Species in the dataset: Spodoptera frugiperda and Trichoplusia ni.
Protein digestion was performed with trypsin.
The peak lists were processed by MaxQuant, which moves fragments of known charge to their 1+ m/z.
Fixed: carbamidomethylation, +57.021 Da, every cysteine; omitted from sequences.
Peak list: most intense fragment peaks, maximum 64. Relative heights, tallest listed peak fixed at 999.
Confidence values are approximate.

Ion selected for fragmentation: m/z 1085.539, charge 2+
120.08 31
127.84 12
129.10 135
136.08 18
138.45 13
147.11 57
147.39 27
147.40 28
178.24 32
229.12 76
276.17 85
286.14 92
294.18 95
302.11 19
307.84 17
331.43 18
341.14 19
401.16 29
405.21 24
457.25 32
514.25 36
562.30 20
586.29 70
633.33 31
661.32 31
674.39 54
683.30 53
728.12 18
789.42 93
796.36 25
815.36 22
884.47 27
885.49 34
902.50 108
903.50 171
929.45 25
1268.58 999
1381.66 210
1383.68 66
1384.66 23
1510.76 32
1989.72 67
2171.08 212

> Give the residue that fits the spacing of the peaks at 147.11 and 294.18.
Spacing 147.07 -> phenylalanine (F), residue mass 147.07.

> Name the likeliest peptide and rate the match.
IDLGDFKLPENLNDEYFK
Conf.: almost certain, 98%
Next best: -

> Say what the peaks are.
* 120.08 = imm. F
* 129.10 = y1-H2O
* 136.08 = imm. Y
* 147.11 = y1
* 229.12 = b2
* 276.17 = y2-H2O
* 286.14 = int DLG
* 294.18 = y2
* 341.14 = int PEN
* 401.16 = int DLGD
* 457.25 = y3
* 514.25 = b5
* 586.29 = y4
* 633.33 = a6
* 661.32 = b6
* 683.30 = y5-H2O
* 789.42 = b7
* 815.36 = y6
* 902.50 = b8
* 1268.58 = y10
* 1381.66 = y11

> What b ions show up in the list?
b2, b5, b6, b7 and b8.